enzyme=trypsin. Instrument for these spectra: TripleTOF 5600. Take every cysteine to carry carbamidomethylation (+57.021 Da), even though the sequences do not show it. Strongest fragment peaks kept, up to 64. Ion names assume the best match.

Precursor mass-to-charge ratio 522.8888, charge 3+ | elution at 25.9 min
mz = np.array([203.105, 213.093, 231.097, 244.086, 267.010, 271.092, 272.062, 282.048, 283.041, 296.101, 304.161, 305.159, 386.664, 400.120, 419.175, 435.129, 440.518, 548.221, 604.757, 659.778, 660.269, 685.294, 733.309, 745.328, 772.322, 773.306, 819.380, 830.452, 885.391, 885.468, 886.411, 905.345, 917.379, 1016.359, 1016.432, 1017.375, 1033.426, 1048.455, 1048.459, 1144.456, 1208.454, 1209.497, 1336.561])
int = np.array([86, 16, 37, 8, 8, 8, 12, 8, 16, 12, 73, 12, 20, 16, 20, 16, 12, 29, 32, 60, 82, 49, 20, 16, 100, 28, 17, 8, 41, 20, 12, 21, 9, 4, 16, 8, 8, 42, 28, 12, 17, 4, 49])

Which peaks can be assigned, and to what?
mz,ion
304.161,y2
548.221,y4
685.294,y5
772.322,y6
386.664,y6++
885.391,y7
1048.459,y8
604.757,y9++
1336.561,y10
733.309,y11++
231.097,b2
659.778,y10-H2O++
660.269,y10-NH3++
203.105,a2

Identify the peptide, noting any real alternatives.
* TEQCYLSHEDER - 99%

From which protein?
Fibrillin 1 (FBN1, A0A8K9X9E6), residues 948 to 959 (not unique: other genes encoding it, 1).